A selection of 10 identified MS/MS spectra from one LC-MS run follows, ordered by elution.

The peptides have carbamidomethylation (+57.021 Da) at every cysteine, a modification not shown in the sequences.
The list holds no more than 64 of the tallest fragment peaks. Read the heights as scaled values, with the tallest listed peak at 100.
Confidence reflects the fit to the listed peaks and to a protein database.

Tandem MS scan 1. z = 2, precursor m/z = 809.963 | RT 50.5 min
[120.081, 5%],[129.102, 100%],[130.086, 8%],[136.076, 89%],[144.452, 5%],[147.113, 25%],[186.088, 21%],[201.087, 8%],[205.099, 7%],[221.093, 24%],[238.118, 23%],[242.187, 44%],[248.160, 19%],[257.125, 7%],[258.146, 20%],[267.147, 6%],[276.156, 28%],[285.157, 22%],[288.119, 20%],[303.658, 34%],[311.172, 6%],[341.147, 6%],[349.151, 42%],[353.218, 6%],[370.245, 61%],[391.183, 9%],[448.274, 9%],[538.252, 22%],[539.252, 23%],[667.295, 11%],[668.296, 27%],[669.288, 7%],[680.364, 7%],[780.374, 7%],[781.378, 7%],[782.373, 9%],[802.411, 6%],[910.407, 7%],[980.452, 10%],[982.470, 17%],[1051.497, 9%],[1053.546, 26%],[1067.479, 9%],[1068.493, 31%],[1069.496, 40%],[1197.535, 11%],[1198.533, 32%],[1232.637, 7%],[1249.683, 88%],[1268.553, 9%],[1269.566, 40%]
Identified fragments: Imm-F at 120.081, y1-H2O at 129.102, y1-NH3 at 130.086, y1 at 147.113, b2 at 242.187, y2 at 248.160, internal PVN at 311.172, b3-NH3 at 353.218, b3 at 370.245, y4 at 448.274, y13-H2O++ at 680.364, y10 at 1053.546, y12-NH3 at 1232.637, y12 at 1249.683
Ranking:
- LKQPVNGSSFISITK (highly likely)
Mods: none | Bonds covered: 6 of 14 | Order not fixed by the main ion series: L1-K2, P4-V5, N6-I11, S12-I13

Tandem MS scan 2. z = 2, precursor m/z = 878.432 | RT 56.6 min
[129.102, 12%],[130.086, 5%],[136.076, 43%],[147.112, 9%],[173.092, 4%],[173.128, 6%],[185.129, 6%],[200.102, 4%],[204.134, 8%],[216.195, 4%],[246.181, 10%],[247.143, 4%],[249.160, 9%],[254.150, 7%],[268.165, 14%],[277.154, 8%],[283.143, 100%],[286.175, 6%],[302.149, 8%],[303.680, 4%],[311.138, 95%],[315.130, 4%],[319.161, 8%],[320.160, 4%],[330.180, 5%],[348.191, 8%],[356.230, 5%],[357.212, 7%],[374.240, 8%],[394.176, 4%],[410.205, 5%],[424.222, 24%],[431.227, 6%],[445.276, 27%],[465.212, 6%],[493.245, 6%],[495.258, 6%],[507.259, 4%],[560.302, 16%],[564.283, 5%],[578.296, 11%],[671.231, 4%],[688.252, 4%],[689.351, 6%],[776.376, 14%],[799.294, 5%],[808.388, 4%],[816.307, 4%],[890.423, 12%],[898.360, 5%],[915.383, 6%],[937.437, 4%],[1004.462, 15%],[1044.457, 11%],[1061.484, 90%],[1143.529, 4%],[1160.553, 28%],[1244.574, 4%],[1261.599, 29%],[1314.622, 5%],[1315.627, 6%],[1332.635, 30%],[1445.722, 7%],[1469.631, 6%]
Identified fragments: y1-H2O at 129.102, y1-NH3 at 130.086, Imm-Y at 136.076, y1 at 147.112, internal AT at 173.092, internal IA at 185.129, internal AQ at 200.102, y2 at 246.181, internal YI-CO at 249.160, internal IAT-H2O at 268.165, internal YI at 277.154, a2 at 283.143, internal IAT at 286.175, b2 at 311.138, internal DAQ at 315.130, internal YIA at 348.191, y3-H2O at 356.230, y3-NH3 at 357.212, y3 at 374.240, b3 at 424.222, y4 at 445.276, b4 at 495.258, y5 at 560.302, b5-H2O at 578.296, y6 at 689.351, y7 at 776.376, y8 at 890.423, y9 at 1004.462, y10-NH3 at 1044.457, y10 at 1061.484, y11-NH3 at 1143.529, y11 at 1160.553, y12-NH3 at 1244.574, y12 at 1261.599, y13-H2O at 1314.622, y13-H2O iso1 at 1315.627, y13 at 1332.635, y14 at 1445.722
Ranking:
- FYIATVGNNSEDAQVK (almost certain)
Mods: none | Bonds covered: 14 of 15 | Order not fixed by the main ion series: F1-Y2

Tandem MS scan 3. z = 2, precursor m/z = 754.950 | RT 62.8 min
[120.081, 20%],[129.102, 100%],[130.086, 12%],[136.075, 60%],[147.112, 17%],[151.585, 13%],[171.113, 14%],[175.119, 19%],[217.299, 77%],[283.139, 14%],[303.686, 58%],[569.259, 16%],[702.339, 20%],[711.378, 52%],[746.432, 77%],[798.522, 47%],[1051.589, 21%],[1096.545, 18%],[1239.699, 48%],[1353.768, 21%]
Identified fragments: y1 at 175.119, b6 at 711.378, p-NH3++ at 746.432, y7 at 798.522, b9 at 1051.589, y11 at 1239.699
Ranking:
- RLPQTDQLVLLGR (highly likely)
Mods: none | Bonds covered: 4 of 12 | Order not fixed by the main ion series: R1-L2, P3-D6, Q7-V9, L10-G12

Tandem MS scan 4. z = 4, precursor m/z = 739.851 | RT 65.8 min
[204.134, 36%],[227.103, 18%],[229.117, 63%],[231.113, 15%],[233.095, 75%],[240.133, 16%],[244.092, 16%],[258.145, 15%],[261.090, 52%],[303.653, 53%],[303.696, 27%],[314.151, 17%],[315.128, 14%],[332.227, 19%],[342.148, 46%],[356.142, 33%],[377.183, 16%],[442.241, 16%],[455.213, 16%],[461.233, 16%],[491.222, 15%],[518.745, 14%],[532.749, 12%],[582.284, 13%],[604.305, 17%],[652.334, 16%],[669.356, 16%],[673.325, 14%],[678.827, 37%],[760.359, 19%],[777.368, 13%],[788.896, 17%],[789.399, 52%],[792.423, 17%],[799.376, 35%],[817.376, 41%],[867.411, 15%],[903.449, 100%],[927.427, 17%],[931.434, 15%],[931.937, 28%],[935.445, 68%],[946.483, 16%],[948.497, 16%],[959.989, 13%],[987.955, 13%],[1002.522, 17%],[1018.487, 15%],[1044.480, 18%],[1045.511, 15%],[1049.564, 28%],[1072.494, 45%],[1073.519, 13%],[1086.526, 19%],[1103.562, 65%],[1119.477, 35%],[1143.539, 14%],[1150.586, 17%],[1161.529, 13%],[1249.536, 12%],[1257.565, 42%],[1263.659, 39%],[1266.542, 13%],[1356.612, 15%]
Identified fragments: y2 at 204.134, a2 at 233.095, b2 at 261.090, internal QGE at 315.128, y3 at 332.227, b3-H2O at 342.148, y7 at 789.399, y8 at 903.449, y9 at 1002.522, y19-NH3++ at 1073.519, y10-NH3 at 1086.526, y10 at 1103.562
Ranking:
- EMVEFSAQAYHQGEFVTVNNEDVKGK (highly likely)
Mods: none | Bonds covered: 7 of 25 | Order not fixed by the main ion series: E1-M2, V3-V16, N20-V23, G25-K26

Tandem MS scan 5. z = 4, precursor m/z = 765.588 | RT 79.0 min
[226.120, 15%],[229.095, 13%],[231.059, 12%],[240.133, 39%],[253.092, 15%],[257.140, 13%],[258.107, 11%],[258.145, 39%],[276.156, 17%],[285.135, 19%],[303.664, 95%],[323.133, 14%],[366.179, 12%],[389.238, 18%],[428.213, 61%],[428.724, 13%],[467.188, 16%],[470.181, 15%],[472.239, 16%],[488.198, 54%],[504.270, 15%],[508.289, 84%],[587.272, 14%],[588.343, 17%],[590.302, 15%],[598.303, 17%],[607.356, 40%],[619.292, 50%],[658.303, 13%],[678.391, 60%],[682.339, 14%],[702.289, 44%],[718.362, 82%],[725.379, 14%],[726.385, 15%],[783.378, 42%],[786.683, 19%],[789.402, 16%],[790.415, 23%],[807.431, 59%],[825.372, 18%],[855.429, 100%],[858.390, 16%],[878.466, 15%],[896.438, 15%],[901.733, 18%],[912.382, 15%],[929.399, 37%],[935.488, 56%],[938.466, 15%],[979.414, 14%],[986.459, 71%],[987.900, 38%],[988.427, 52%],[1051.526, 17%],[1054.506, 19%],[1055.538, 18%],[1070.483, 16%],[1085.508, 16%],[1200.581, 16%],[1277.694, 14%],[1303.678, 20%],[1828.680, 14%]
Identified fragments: b2 at 231.059, y2-H2O at 258.145, y2 at 276.156, b5-H2O++ at 285.135, y3 at 389.238, y7++ at 428.213, internal HVDD at 467.188, b4-H2O at 470.181, internal DKEV at 472.239, b4 at 488.198, y4 at 504.270, b5 at 587.272, y5 at 619.292, y11++ at 658.303, b6 at 702.289, y6 at 718.362, y20+++ at 786.683, y7 at 855.429, y8 at 986.459, b17++ at 987.900
Ranking:
- DDKEVDLRDLDEGEDDDVMHVDDLEK (almost certain)
Mods: none | Bonds covered: 13 of 25 | Order not fixed by the main ion series: K3-E4, L7-D15, E25-K26

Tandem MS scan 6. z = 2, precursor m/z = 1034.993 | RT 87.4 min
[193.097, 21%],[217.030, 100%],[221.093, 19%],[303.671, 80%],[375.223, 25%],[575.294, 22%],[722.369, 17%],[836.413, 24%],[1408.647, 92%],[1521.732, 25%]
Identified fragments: a2 at 193.097, b2 at 221.093, y3 at 375.223, y5 at 575.294, y6 at 722.369, y7 at 836.413, y12 at 1408.647, y13 at 1521.732
Ranking:
- GYAQQLSEENLNFAELDK (highly likely)
Mods: none | Bonds covered: 7 of 17 | Order not fixed by the main ion series: G1-Y2, A3-Q5, S7-L11, A14-E15, L16-K18

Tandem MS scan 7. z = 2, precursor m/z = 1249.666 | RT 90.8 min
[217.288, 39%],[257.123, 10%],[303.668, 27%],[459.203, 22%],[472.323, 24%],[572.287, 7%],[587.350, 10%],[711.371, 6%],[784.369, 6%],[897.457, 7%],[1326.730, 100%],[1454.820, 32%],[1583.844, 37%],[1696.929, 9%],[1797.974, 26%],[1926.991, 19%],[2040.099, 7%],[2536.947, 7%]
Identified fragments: b3 at 257.123, b5 at 459.203, y4 at 472.323, b6 at 572.287, y5 at 587.350, b8-H2O at 784.369, b9-H2O at 897.457, y12 at 1326.730, y13 at 1454.820, y14 at 1583.844, y15 at 1696.929, y16 at 1797.974, y18 at 2040.099
Ranking:
- AGQMAIETIEKPSVIEVDDAIIR (highly likely)
Mods: none | Bonds covered: 10 of 22 | Order not fixed by the main ion series: A1-Q3, M4-A5, P12-D18, A20-R23

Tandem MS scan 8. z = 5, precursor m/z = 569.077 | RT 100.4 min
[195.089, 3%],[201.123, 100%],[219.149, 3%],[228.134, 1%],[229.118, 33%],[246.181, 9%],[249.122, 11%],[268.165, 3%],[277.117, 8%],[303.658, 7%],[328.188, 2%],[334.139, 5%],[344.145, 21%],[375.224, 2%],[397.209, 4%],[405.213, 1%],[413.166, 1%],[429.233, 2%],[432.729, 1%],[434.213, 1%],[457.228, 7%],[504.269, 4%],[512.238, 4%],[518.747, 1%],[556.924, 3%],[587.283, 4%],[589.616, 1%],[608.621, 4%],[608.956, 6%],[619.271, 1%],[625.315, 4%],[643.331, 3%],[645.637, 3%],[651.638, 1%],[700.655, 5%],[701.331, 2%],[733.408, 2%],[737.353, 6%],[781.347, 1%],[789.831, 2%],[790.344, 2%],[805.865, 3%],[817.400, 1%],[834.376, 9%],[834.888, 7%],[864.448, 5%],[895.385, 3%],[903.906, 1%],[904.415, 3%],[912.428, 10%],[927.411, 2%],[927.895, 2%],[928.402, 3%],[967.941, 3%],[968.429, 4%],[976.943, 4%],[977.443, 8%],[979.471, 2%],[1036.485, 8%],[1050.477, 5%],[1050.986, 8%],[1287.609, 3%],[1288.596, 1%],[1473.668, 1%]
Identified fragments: internal GH at 195.089, a2 at 201.123, b2 at 229.118, y2 at 246.181, internal FE-CO at 249.122, internal FE at 277.117, internal DLV at 328.188, internal FEG at 334.139, b3 at 344.145, y3 at 375.224, a4 at 429.233, y7++ at 432.729, b4 at 457.228, y4 at 504.269, y9++ at 518.747, y10++ at 587.283, y15+++ at 589.616, y16+++ at 608.621, y16+++ iso1 at 608.956, b6-H2O at 625.315, b6 at 643.331, y17+++ at 651.638, y18+++ at 700.655, y6 at 733.408, y12++ at 737.353, y13++ at 805.865, y14++ at 834.376, b15++ at 834.888, y7 at 864.448, y16-NH3++ at 903.906, y16++ at 912.428, y17-H2O++ at 967.941, y17-NH3++ at 968.429, y17++ at 976.943, y17++ iso1 at 977.443, y8 at 979.471, y9 at 1036.485, y18++ at 1050.477, y18++ iso1 at 1050.986, y11 at 1287.609, y12 at 1473.668
Ranking:
- DIDLVSVFEGVGHWNHGDMTKEEVK (almost certain)
Mods: none | Bonds covered: 20 of 24 | Order not fixed by the main ion series: D1-I2, V5-S6, T20-K21, V24-K25

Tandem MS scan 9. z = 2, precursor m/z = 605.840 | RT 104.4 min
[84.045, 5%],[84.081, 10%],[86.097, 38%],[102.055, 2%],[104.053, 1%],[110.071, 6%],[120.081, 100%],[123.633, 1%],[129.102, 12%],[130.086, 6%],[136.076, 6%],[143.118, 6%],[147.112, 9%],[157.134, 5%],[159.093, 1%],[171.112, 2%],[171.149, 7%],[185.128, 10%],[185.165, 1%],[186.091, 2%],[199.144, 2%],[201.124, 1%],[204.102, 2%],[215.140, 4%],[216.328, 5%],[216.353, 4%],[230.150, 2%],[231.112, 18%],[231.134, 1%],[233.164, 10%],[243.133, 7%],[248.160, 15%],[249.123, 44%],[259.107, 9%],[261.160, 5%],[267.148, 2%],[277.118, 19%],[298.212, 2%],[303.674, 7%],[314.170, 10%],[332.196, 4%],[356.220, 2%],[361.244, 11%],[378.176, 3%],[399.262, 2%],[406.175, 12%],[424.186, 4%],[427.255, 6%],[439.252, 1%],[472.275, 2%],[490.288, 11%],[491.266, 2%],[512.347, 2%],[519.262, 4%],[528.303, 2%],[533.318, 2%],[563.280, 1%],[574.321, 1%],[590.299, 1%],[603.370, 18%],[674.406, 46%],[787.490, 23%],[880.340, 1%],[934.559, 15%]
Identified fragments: Imm-E-H2O at 84.045, Imm-K-NH3 at 84.081, Imm-L/I at 86.097, a1 at 102.055, Imm-F at 120.081, y1-H2O at 129.102, y1-NH3 at 130.086, y1 at 147.112, internal LA-CO at 157.134, internal LA at 185.128, internal LT at 215.140, y2-H2O at 230.150, y2-NH3 at 231.134, internal FL-CO at 233.164, internal LE at 243.133, y2 at 248.160, a2 at 249.123, b2-H2O at 259.107, internal FL at 261.160, b2 at 277.118, internal LAL at 298.212, internal ALE at 314.170, internal FLA at 332.196, internal LEL at 356.220, y3 at 361.244, b3-H2O at 406.175, b3 at 424.186, internal LALE at 427.255, y4-H2O at 472.275, y4 at 490.288, b4-H2O at 519.262, b5-H2O at 590.299, y5 at 603.370, y6 at 674.406, y7 at 787.490, y8 at 934.559
Ranking:
- EFFLALELTK (almost certain)
Mods: none | Bonds covered: 8 of 9 | Order not fixed by the main ion series: E1-F2

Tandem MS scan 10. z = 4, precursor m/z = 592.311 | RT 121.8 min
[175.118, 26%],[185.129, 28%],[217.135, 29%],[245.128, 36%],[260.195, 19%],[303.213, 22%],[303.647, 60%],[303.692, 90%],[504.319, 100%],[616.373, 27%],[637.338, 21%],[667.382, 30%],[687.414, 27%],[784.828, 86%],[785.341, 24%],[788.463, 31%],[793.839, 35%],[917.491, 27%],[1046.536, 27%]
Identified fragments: y1 at 175.118, b2 at 185.129, y2 at 303.213, y5 at 616.373, y6 at 687.414, y7 at 788.463, y8 at 917.491, y9 at 1046.536
Ranking:
- AILDLFAAGFATEEETAAEIKR (highly likely)
Mods: none | Bonds covered: 8 of 21 | Order not fixed by the main ion series: A1-I2, L3-E13, A18-I20

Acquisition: The sample comes from Streptococcus mutans serotype C. The sample: material: cytoplasmic membrane; medium: Terleckyj defined medium; genotype: wild type. Protease: trypsin. Instrument used: Q Exactive HF.